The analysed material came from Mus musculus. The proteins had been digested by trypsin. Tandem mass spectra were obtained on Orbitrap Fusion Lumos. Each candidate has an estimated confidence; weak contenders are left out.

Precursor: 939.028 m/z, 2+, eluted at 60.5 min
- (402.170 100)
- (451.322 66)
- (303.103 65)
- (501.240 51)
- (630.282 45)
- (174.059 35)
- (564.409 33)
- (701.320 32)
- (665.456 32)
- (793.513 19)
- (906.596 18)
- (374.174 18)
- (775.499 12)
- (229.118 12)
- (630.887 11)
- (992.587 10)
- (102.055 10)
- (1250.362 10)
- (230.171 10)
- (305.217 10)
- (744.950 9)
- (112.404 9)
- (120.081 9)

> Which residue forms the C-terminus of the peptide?
Lysine (K).

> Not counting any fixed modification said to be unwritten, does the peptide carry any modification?
Yep: acetylation on the N-terminus and a TMTpro tag on K14.

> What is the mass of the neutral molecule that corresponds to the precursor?
The expression (m/z − 1.00728) × 2 evaluates to 1876.041 Da.

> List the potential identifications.
[Acetyl]-MEVVEAAAQLQTLK[TMTpro]
Estimated confidence: secure

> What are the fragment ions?
102.055 → imm(E)
174.059 → b1
229.118 → internal EV
303.103 → b2
305.217 → whole tag
374.174 → a3
402.170 → b3
451.322 → y1
501.240 → b4
564.409 → y2
630.282 → b5
665.456 → y3
701.320 → b6
775.499 → y4-H2O
793.513 → y4
906.596 → y5

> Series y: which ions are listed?
y1, y2, y3, y4 and y5.

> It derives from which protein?
H/ACA ribonucleoprotein complex non-core subunit NAF1 (Naf1, Q3UMQ8), residues 1 to 14.